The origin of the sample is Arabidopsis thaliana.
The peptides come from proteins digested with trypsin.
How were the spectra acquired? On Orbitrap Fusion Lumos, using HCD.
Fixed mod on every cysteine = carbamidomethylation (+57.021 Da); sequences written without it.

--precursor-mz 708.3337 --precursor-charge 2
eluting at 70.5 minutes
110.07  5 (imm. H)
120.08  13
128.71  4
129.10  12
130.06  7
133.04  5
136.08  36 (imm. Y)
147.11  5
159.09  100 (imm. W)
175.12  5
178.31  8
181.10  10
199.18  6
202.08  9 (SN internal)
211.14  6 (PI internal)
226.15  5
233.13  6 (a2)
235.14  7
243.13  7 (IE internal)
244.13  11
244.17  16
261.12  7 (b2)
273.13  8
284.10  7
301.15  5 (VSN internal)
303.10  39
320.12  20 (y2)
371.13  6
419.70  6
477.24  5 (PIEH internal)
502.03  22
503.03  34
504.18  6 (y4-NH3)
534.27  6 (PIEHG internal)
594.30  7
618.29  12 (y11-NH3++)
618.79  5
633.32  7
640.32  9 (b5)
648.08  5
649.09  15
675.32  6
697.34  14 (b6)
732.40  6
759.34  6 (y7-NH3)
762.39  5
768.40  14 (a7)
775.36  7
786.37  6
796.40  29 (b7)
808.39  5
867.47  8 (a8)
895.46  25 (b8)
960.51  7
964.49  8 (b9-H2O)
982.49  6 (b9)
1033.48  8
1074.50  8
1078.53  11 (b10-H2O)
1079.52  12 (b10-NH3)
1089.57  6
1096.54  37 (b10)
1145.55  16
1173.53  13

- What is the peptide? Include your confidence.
  YPIEHGVVSNWD [firm]